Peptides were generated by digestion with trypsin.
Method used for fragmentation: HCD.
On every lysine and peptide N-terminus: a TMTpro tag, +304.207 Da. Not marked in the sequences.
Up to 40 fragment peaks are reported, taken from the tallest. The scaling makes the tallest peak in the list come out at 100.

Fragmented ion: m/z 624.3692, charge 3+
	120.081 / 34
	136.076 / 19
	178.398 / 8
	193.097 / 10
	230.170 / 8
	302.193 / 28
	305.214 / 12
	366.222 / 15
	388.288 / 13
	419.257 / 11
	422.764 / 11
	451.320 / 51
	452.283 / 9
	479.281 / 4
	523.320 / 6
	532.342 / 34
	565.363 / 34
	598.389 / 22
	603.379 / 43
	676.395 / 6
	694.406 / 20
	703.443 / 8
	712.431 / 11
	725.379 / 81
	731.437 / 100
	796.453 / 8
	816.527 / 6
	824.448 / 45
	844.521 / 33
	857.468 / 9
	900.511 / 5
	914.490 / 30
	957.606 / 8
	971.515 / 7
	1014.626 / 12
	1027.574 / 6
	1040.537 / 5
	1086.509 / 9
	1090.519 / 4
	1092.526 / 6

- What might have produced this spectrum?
  NLAQLLGYENK (confidence 0.99)

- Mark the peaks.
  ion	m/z
y(1)	451.32
y(2)	565.36
y(3)	694.41
y(4)	857.47
y(5)	914.49
y(6)	1027.57
b(1)	419.26
b(2)	532.34
b(3)	603.38
b(4)	731.44
b(5)	844.52
b(6)	957.61
b(7)	1014.63
y(3)-H2O	676.40
a(4)	703.44
a(5)	816.53
imm. Y	136.08
tag ion	305.21